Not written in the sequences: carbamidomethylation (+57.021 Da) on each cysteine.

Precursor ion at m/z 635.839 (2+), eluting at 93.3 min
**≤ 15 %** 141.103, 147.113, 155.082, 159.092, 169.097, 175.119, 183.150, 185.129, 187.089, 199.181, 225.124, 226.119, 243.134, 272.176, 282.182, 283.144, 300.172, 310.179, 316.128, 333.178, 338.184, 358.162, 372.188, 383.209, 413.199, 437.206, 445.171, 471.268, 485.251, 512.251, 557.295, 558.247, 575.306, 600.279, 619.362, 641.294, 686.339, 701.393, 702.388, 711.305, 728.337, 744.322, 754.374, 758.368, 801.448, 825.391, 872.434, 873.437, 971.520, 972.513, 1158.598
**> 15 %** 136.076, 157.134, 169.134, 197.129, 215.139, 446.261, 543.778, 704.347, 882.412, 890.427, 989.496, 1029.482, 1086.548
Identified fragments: 890.427 is y7, 169.134 is internal PV-CO, 197.129 is internal PV, 989.496 is y8, 157.134 is a2, 543.778 is y9++, 1086.548 is y9, 704.347 is y6, 446.261 is y4, 185.129 is b2, 575.306 is y5, 159.092 is immonium W, 333.178 is y3, 147.113 is y1, 141.103 is internal AP-CO, 445.171 is internal WEE, 641.294 is internal PVWEE, 383.209 is internal PVW, 512.251 is internal PVWE, 316.128 is internal WE, 282.182 is b3, 169.097 is internal AP, 754.374 is internal PVWEEL, 686.339 is y6-H2O, 557.295 is y5-H2O, 437.206 is y7-NH3++
Assignment: LAPVWEELGEK, 0.99
Formula: C59H91N13O18
Calculated mass: 1269.6605 Da
Cleavages seen: 8 of 10
Protein's organism: Bombyx mori
Probable second peptide in the scan: ELFGPQDFYR, charge 2, m/z 636.31; its peaks: 175.119 is y1, 243.134 is b2, 338.184 is y2, 485.251 is y3, 600.279 is y4, 728.337 is y5, 825.391 is y6, 882.412 is y7, 1029.482 is y8

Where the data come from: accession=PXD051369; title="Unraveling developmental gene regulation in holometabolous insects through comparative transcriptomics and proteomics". Origin (species): Bombyx mori. Sample details: material: whole animal; time: egg, freshly laid (white); stage: egg. Digest: trypsin. Instrument and fragmentation method: Orbitrap Exploris 480, HCD.